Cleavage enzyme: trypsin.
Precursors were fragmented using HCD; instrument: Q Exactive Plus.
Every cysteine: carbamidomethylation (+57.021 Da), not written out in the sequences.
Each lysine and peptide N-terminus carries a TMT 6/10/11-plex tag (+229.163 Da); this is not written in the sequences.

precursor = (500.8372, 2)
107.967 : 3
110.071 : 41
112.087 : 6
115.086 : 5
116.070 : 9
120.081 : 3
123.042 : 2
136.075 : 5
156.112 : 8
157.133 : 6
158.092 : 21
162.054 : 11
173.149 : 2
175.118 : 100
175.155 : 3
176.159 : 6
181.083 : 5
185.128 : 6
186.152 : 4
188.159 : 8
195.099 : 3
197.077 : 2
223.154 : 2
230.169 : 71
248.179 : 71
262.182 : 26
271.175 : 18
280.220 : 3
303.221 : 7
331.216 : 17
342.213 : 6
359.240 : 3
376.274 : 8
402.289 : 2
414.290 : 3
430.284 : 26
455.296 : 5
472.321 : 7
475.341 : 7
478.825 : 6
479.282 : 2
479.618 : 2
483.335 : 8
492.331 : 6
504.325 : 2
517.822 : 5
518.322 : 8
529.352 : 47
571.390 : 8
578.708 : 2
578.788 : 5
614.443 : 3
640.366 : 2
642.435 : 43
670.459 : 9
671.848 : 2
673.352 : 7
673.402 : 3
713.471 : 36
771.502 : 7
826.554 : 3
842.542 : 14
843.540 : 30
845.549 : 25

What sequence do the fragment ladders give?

At charge 2+, a precursor m/z of 500.8372 gives a neutral mass of 999.660 Da.

y series read C-terminus first; origin at water plus a proton (19.018):
y1 175.118: +156.100 = R
y3 359.240: +184.122 = possibly A + L/I (order not shown)
y4 472.321: +113.081 = L/I
y5 571.390: +99.069 = V
y6 670.459: +99.069 = V
Between the last y ion and the whole peptide (MH+): 330.21 = T with the terminal +229.16

b series, reading in from the N-terminus, initial value a proton (1.007):
b1 331.216: +330.209 = T with the terminal +229.16
b2 430.284: +99.068 = V
b3 529.352: +99.068 = V
b4 642.435: +113.083 = L/I
b5 713.471: +71.036 = A
b6 826.554: +113.083 = L/I
From the end of the b ladder to the whole peptide (MH+, less water): 156.10 = R

The peptide that matches is TVVLALR, with a calculated mass of 999.664 Da. These steps cannot tell L from I.

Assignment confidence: 99%
Fragment matches:
imm. R-NH3: 112.087
internal LA-CO: 157.133
y1-NH3: 158.092
y1: 175.118
internal LA: 185.128
intact tag: 230.169
y2-NH3: 271.175
a1: 303.221
b1: 331.216
y3-NH3: 342.213
y3: 359.240
a2: 402.289
b2: 430.284
y4-NH3: 455.296
y4: 472.321
b3: 529.352
y5: 571.390
a4: 614.443
b4: 642.435
y6: 670.459
b5: 713.471
b6: 826.554